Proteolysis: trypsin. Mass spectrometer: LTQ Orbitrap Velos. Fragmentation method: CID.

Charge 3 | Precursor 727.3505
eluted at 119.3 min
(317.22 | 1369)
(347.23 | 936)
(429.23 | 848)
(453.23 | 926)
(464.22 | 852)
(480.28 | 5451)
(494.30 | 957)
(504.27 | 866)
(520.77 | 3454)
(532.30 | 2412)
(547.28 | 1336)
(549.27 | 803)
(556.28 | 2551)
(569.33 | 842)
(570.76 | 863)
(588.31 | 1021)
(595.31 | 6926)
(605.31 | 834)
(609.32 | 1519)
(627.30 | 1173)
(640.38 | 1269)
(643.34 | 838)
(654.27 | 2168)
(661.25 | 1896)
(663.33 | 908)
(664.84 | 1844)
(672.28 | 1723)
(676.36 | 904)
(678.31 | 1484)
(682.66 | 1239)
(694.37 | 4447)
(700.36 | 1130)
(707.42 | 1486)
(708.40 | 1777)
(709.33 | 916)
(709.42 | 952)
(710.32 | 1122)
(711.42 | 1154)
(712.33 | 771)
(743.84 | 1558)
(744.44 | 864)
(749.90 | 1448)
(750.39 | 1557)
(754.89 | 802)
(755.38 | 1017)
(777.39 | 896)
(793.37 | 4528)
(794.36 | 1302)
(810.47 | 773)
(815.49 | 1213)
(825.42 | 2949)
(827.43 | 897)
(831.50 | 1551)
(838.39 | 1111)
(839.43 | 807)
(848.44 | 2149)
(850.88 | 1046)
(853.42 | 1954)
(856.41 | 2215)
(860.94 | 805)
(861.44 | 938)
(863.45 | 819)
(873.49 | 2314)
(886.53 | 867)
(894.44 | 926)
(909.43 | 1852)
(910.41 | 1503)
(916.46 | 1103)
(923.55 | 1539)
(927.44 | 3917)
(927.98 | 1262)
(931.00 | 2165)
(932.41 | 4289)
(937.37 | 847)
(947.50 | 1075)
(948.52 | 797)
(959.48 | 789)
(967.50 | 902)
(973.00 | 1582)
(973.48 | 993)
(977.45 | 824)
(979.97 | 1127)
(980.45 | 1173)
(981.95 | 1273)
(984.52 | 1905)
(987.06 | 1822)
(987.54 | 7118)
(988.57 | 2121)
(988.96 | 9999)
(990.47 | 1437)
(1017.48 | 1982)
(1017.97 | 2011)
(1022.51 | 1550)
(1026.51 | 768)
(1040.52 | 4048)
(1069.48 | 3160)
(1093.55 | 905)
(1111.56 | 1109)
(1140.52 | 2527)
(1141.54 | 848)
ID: EAQ(deam)ENVALAIADQ(deam)MVDYLGK (0.70); else EAQEN(deam)VALAIADQ(deam)MVDYLGK (0.25)
These differ only in where the modification sits.
Annotation (first sequence):
- y3, 317.22
- y4, 480.28
- y5, 595.31
- y6, 694.37
- y7, 825.42
- y9, 1069.48
- y10, 1140.52
- y10^2+, 570.76
- y11^2+, 627.30
- y14^2+, 754.89
- y16^2+, 861.44
- y18^2+, 990.47
- b6, 672.28
- b8, 856.41
- b9, 927.44
- b10, 1040.52
- b11, 1111.56
- y6-H2O, 676.36
- y19-NH3^2+, 1017.48
- b6-H2O, 654.27
- b8-H2O, 838.39
- b9-H2O, 909.43
- b9-NH3, 910.41
- b10-H2O, 1022.51
- b11-H2O, 1093.55
- y14^2+ M+1, 755.38